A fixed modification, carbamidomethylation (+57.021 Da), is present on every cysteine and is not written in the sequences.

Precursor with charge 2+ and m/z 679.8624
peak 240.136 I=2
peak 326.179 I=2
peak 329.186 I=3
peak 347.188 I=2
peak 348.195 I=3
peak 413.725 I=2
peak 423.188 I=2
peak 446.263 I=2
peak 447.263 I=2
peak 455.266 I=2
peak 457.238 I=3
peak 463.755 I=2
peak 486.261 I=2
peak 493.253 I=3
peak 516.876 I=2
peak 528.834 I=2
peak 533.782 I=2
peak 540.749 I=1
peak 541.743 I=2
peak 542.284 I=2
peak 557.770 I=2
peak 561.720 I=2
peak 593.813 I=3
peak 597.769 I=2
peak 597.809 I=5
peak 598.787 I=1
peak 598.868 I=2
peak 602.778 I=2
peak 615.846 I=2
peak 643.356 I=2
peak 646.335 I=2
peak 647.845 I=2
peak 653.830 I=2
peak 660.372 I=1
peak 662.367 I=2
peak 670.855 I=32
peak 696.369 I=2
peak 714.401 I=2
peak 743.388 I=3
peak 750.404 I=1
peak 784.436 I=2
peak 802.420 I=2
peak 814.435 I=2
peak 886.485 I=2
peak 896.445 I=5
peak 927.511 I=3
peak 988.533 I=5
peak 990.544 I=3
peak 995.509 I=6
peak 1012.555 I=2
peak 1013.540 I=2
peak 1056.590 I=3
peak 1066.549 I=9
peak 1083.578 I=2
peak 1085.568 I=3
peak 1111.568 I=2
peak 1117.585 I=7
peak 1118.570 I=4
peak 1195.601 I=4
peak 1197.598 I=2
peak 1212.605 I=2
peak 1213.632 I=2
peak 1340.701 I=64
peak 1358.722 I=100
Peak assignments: y3-H2O at 329.186; y3 at 347.188; b6-H2O^2+ at 348.195; y4 at 446.263; b8^2+ at 457.238; y9-NH3^2+ at 486.261; b10-NH3^2+ at 533.782; b10^2+ at 542.284; b11-H2O^2+ at 597.809; y11^2+ at 615.846; y6 at 646.335; precursor-H2O^2+ at 670.855; b6-NH3 at 696.369; b7 at 784.436; b8-NH3 at 896.445; y9 at 988.533; b9-NH3 at 995.509; b9 at 1012.555; b10-NH3 at 1066.549; b10 at 1083.578; y10 at 1117.585; b11-NH3 at 1195.601; b11 at 1212.605; y11-NH3 at 1213.632; precursor at 1358.722
ID: QLESVRAEVAEK [0.99]
Formula: C57H99N17O21 | Precursor error: -7.3 ppm | Bonds covered: 9 of 11 | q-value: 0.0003 | Taxon: Bos taurus | Stretches of unproven order: S4-R6

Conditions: The sample was obtained from Bos taurus. The protease used was trypsin. Recorded on timsTOF Pro.